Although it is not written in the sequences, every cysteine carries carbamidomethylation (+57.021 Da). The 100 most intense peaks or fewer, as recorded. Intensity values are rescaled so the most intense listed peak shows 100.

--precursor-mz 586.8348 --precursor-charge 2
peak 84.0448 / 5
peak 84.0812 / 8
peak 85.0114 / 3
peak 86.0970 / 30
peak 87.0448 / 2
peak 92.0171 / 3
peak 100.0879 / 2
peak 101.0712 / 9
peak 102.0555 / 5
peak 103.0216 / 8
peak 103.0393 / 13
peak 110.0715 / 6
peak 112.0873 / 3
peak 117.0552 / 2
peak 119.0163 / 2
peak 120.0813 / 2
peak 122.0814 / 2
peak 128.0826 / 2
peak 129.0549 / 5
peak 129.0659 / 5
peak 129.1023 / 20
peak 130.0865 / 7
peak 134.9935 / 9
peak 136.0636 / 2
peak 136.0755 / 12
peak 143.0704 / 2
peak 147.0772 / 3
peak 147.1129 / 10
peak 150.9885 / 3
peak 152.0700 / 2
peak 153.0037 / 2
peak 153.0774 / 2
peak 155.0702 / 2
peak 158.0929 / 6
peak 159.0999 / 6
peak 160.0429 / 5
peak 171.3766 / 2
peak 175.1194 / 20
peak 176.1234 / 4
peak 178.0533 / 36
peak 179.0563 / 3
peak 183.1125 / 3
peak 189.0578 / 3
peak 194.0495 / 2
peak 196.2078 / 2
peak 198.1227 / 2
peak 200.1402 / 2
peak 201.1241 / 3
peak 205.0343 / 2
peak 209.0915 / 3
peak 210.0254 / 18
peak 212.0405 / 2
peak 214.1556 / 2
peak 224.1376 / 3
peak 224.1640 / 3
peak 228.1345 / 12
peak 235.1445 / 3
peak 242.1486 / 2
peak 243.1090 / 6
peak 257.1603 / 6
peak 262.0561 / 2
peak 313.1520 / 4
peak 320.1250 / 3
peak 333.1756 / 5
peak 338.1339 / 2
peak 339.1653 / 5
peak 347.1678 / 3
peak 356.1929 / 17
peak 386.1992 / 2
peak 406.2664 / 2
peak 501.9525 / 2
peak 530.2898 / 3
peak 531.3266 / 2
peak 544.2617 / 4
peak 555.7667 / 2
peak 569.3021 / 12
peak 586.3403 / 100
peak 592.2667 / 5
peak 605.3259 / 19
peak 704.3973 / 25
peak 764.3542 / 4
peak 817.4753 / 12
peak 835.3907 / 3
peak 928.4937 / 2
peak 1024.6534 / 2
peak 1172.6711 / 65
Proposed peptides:
- INQLVGSKGEK, high, 99%
Modifications: none; Molecular formula: C50H89N15O17; Precursor error: -0.9 ppm; Source protein: Inorganic phosphate transporter PHO86 (PHO86, P46956); Position in protein: 149-159; Taxon: Saccharomyces cerevisiae; Precursor neutral mass: 1171.655 Da; Stretches of unproven order: G6-K8, G9-E10
Peak labels: [(147.1129, "y1+ +K"), (333.1756, "y3+ +GE"), (605.3259, "y6+ +GSK"), (704.3973, "y7+ +V"), (817.4753, "y8+ +L"), (530.2898, "y10++ +NQ"), (228.1345, "b2+ +IN"), (356.1929, "b3+ +Q"), (129.1023, "y1-H2O+"), (130.0865, "y1-NH3+"), (339.1653, "b3-NH3+"), (200.1402, "a2+"), (1172.6711, "parent+"), (84.0448, "immonium E-H2O"), (84.0812, "immonium K-NH3"), (86.0970, "immonium L/I"), (101.0712, "immonium Q"), (102.0555, "immonium E")]

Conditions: Species in the dataset: Chlamydomonas reinhardtii and Saccharomyces cerevisiae. Sample details: material: cell lysate; medium: full medium with 2% glucose; extract: GFP-Trap co-immunoprecipitation, on-bead tryptic digest. Digested with trypsin. The experiment used Q Exactive HF as its mass spectrometer. Where isotope peaks gave a fragment's charge, it was converted to its singly charged m/z.